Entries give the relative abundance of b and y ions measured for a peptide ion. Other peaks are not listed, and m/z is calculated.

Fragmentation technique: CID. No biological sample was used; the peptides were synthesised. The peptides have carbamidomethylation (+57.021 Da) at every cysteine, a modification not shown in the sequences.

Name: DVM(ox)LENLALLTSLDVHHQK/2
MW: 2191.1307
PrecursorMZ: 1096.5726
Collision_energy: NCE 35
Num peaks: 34
362.138 20 b3
412.230 30 y3
475.222 20 b4
549.289 60 y4
604.265 20 b5
648.358 100 y5
718.308 20 b6
763.385 70 y6
794.944 20 y14++
831.392 70 b7
859.465 30 y15++
876.469 60 y7
902.429 70 b8
916.007 20 y16++
959.491 30 b17++
963.501 160 y8
989.525 50 y17++
1015.513 90 b9
1023.520 70 b18++
1039.059 70 y18++
1064.548 999 y9
1128.597 80 b10
1177.632 210 y10
1229.645 50 b11
1290.716 160 y11
1361.754 180 y12
1429.761 20 b13
1474.838 40 y13
1544.788 20 b14
1588.881 70 y14
1643.856 20 b15
1717.923 20 y15
1780.915 30 b16
1917.974 30 b17

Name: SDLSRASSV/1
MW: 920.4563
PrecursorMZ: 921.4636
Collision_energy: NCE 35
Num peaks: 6
559.283 50 b5
606.321 10 y6
630.321 20 b6
717.353 10 b7
719.405 999 y7
804.385 40 b8

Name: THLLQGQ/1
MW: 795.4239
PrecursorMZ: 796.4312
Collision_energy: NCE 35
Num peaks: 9
239.114 170 b2
332.156 70 y3
352.198 649 b3
445.241 170 y4
465.282 539 b4
558.325 300 y5
593.341 999 b5
650.362 619 b6
695.383 50 y6

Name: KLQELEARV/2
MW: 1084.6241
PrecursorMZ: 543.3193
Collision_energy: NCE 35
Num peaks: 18
242.186 146 b2
274.187 40 y2
345.224 813 y3
370.245 53 b3
371.211 53 b6++
422.730 13 y7++
474.267 280 y4
479.272 40 y8++
484.780 346 b8++
499.287 67 b4
587.351 413 y5
612.372 80 b5
716.394 519 y6
741.414 466 b6
812.451 27 b7
844.452 999 y7
957.536 706 y8
968.552 27 b8

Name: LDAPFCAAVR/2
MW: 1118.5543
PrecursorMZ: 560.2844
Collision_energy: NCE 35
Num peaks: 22
175.119 30 y1
229.118 200 b2
274.187 50 y2
288.650 10 y5++
300.155 170 b3
345.224 40 y3
362.184 10 y6++
397.208 20 b4
410.710 769 y7++
416.262 70 y4
446.229 999 y8++
503.742 50 y9++
544.277 40 b5
576.292 90 y5
704.307 30 b6
723.361 110 y6
775.344 20 b7
820.413 649 y7
846.381 30 b8
891.451 230 y8
945.450 50 b9
1006.477 30 y9

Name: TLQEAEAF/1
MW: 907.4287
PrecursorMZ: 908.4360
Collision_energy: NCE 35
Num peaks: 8
343.198 10 b3
437.203 20 y4
472.240 70 b4
543.277 140 b5
566.246 30 y5
672.320 450 b6
694.304 130 y6
743.357 999 b7

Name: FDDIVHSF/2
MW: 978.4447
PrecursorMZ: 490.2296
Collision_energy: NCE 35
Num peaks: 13
166.086 100 y1
253.118 80 y2
263.103 430 b2
378.130 340 b3
390.177 320 y3
407.690 160 b7++
416.695 20 y7++
590.282 80 b5
602.330 190 y5
717.357 999 y6
727.341 100 b6
814.373 90 b7
832.384 190 y7

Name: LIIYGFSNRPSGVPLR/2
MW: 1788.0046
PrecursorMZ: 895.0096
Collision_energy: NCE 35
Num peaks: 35
340.259 60 b3
385.256 200 y3
441.269 20 y8++
484.324 30 y4
498.291 40 y9++
503.323 10 b4
532.798 30 b9++
541.346 100 y5
560.344 20 b5
581.324 20 b10++
615.341 70 y11++
624.840 10 b11++
628.378 40 y6
643.852 110 y12++
653.351 20 b12++
707.413 60 b6
725.430 999 y7
781.926 120 y14++
794.445 30 b7
807.954 30 b15++
838.468 100 y15++
881.532 60 y8
908.488 20 b8
995.574 30 y9
1064.589 380 b9
1082.607 40 y10
1161.641 40 b10
1229.675 20 y11
1248.674 50 b11
1286.696 40 y12
1305.695 40 b12
1404.763 370 b13
1449.760 30 y13
1501.816 10 b14
1614.900 290 b15

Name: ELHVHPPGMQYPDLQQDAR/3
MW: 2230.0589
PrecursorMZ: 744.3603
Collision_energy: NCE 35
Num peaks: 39
246.156 110 y2
357.190 20 b6++
361.183 20 y3
380.193 30 b3
434.227 20 b8++
471.736 440 y8++
479.261 20 b4
489.242 50 y4
499.747 40 b9++
553.267 170 y9++
563.777 230 b10++
616.320 150 b5
617.300 120 y5
645.308 410 b11++
682.817 20 y11++
693.835 70 b12++
711.328 60 y12++
713.373 50 b6
730.384 140 y6
751.348 20 b13++
759.854 30 y13++
808.380 549 y14++
810.426 20 b7
845.411 110 y7
867.447 20 b8
871.920 60 b15++
876.910 110 y15++
926.444 100 y16++
935.949 20 b16++
942.464 999 y8
993.462 210 b17++
994.973 70 y17++
998.488 40 b9
1028.981 30 b18++
1051.516 20 y18++
1105.527 140 y9
1126.546 60 b10
1233.586 10 y10
1289.609 110 b11

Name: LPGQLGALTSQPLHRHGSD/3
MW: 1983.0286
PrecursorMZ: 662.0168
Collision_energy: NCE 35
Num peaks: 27
211.144 27 b2
354.662 54 y6++
396.224 108 b4
415.157 54 y4
459.731 216 y8++
509.308 108 b5
523.760 27 y9++
566.330 81 b6
567.276 189 y10++
571.258 189 y5
617.800 378 y11++
637.367 162 b7
674.342 81 y12++
708.317 108 y6
709.860 162 y13++
738.371 486 y14++
750.451 54 b8
785.447 108 b15++
794.913 702 y15++
821.401 54 y7
851.499 54 b9
853.976 27 b16++
858.942 27 y16++
887.453 999 y17++
918.454 243 y8
935.980 297 y18++
1066.589 27 b11

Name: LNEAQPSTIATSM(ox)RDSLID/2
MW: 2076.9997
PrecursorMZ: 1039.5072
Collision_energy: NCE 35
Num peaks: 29
357.177 40 b3
428.214 60 b4
556.273 200 b5
653.325 20 b6
669.832 20 y12++
740.357 30 b7
758.875 10 b14++
761.875 60 y14++
825.904 40 y15++
841.405 50 b8
859.904 10 b16++
861.422 40 y16++
865.408 20 y7
916.446 50 b17++
925.944 60 y17++
952.440 40 y8
954.489 150 b9
972.988 30 b18++
982.965 30 y18++
1025.526 30 b10
1053.488 50 y9
1124.525 330 y10
1237.609 50 y11
1338.657 50 y12
1425.689 30 y13
1516.742 10 b14
1522.742 999 y14
1650.800 50 y15
1721.837 20 y16

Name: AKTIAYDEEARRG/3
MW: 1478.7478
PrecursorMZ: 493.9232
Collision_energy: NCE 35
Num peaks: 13
200.139 130 b2
230.143 40 y4++
294.664 20 y5++
301.187 20 b3
359.186 190 y6++
414.271 50 b4
416.699 10 y7++
459.279 30 y4
485.308 30 b5
533.749 190 y9++
590.291 340 y10++
640.815 999 y11++
763.398 20 b7